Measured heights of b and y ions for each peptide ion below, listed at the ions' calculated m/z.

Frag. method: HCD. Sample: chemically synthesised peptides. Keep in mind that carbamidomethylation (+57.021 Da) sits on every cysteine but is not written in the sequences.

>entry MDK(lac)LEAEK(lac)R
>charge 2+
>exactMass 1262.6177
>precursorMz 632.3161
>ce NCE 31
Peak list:
175.12 (46) = y1
247.07 (7) = b2
375.24 (20) = y2
447.19 (76) = b3
504.28 (18) = y3
509.28 (9) = y7²⁺
560.27 (4) = b4
575.31 (49) = y4
689.32 (3) = b5
704.36 (100) = y5
817.44 (66) = y6
1017.56 (19) = y7
1132.58 (15) = y8
$$$$

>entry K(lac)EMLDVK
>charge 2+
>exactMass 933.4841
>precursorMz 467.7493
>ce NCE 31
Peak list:
147.11 (49) = y1
246.18 (100) = y2
303.17 (5) = y5²⁺
330.17 (37) = b2
361.21 (12) = y3
461.21 (22) = b3
474.29 (9) = y4
574.29 (4) = b4
605.33 (47) = y5
689.32 (15) = b5
734.38 (30) = y6
$$$$

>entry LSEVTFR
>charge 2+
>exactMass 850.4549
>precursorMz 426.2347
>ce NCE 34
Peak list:
175.12 (80) = y1
201.12 (23) = b2
322.19 (10) = y2
330.17 (9) = b3
423.24 (30) = y3
522.30 (54) = y4
651.35 (57) = y5
738.38 (100) = y6
$$$$

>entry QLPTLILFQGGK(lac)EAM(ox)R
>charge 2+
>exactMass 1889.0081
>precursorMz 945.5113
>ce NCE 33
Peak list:
175.12 (42) = y1
242.15 (34) = b2
393.19 (16) = y3
440.25 (13) = b4
522.23 (15) = y4
553.33 (18) = b5
556.26 (11) = y9²⁺
666.42 (14) = b6
779.37 (15) = y6
836.39 (54) = y7
964.45 (43) = y8
1111.52 (93) = y9
1224.60 (100) = y10
1337.69 (27) = y11
1450.77 (9) = y12
1648.87 (41) = y14
$$$$

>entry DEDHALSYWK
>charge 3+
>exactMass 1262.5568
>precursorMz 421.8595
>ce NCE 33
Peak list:
147.11 (65) = y1
245.08 (8) = b2
249.08 (5) = b4²⁺
292.15 (7) = y4²⁺
333.19 (100) = y2
452.74 (15) = y7²⁺
496.26 (26) = y3
497.16 (33) = b4
510.25 (12) = y8²⁺
568.20 (37) = b5
583.29 (67) = y4
681.28 (12) = b6
696.37 (15) = y5
767.41 (29) = y6
768.32 (6) = b7
$$$$

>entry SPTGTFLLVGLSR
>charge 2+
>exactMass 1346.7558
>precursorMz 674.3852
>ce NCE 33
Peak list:
175.12 (69) = y1
185.09 (34) = b2
262.15 (8) = y2
343.16 (7) = b4
375.24 (11) = y3
432.26 (44) = y4
444.21 (6) = b5
531.32 (41) = y5
630.87 (7) = y12²⁺
644.41 (62) = y6
757.49 (58) = y7
817.45 (7) = b8
904.56 (68) = y8
973.54 (7) = b10
1005.61 (37) = y9
1062.63 (100) = y10
1163.68 (74) = y11
$$$$